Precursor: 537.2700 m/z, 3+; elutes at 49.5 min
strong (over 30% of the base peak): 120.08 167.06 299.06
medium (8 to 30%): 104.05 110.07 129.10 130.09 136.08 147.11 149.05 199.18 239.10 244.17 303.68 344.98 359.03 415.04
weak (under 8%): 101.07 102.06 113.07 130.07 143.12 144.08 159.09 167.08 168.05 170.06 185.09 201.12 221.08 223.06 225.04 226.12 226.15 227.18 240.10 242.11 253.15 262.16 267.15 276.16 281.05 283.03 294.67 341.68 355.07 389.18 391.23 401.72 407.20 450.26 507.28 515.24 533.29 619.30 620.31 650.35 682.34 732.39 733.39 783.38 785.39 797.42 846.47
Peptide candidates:
* GVRHTMMFSATFPK (prob. 0.99)
PTMs: none; Formula: C72H112N20O18S2; Mass error: -1.4 ppm; Explained intensity: 33%; Observed mass: 1608.788 Da; Stretches of unproven order: G1-H4, S9-T11
Peaks accounted for: 104.05 (imm(M)), 110.07 (imm(H)), 120.08 (imm(F)), 129.10 (a2), 130.09 (y1-NH3), 147.11 (y1), 226.15 (y2-H2O), 244.17 (y2), 267.15 (b5-H2O^2), 276.16 (b5^2), 341.68 (b6^2), 391.23 (y3), 407.20 (b7^2), 450.26 (b4), 515.24 (b9-H2O^2), 533.29 (b5-H2O), 650.35 (y6), 682.34 (b6), 797.42 (y7)

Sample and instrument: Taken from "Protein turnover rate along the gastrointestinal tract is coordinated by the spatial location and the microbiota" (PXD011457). The sample was taken from Mus musculus. Digest: trypsin. Fragmentation type: HCD.